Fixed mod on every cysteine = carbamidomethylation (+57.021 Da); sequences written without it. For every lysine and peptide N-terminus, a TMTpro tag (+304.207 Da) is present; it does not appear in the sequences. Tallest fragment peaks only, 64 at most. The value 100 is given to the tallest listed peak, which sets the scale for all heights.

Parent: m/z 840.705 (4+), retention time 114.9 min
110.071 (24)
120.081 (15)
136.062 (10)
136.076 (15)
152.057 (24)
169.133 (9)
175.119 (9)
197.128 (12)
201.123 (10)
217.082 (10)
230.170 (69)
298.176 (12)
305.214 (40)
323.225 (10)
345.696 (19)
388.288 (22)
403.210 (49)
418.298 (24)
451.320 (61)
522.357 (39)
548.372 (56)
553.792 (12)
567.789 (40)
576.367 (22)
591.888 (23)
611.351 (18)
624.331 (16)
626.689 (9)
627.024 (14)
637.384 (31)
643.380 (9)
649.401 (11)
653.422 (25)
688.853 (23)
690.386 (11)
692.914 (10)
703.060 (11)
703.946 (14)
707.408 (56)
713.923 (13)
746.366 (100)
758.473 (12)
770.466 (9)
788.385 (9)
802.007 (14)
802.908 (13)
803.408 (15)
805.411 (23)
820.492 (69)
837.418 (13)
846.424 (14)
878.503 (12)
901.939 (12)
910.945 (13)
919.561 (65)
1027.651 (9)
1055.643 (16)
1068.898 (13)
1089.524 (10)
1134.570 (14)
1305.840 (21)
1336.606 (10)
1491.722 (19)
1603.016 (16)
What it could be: {"RNDDISELEDLSELEDLKDAK": "99%"}
Mods: only the fixed ones; Chemical formula: C125[13C]21H242N30[15N]6O52; Explained intensity: 47%; Bonds covered: 15 of 20; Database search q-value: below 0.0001; Protein: SWI/SNF-related matrix-associated actin-dependent regulator of chromatin subfamily A containing DEAD/H box 1 (SMARCAD1, Q9H4L7); Taxon: Homo sapiens
Fragment assignments: {"201.123": "internal IS", "217.082": "internal SE", "305.214": "tag ion", "345.696": "b3 2+", "403.210": "b4 2+", "451.320": "y1", "522.357": "y2", "567.789": "b7 2+", "591.888": "y5 2+", "624.331": "b8 2+", "637.384": "y3", "649.401": "y6 2+", "688.853": "b9 2+", "690.386": "b3", "713.923": "y7 2+", "746.366": "b10 2+", "770.466": "y8 2+", "788.385": "b4-NH3", "802.908": "b11 2+", "803.408": "b11 2+ M+1", "805.411": "b4", "837.418": "b12-H2O 2+", "846.424": "b12 2+", "878.503": "y10 2+", "901.939": "b13-H2O 2+", "910.945": "b13 2+", "1089.524": "b16 2+", "1134.570": "b7", "1491.722": "b10"}
Likely interfering peptide: LSAMLVPVTPEVKPK (3+), giving y2 548.372, b3 576.367, b4 707.408, b5 820.492, b6 919.561, y6 1305.840, y9 1603.016

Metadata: Sample source (organism): Homo sapiens. Enzymatic digestion was performed using trypsin. The mass spectrometer used was Orbitrap Exploris 480, with HCD as the fragmentation method.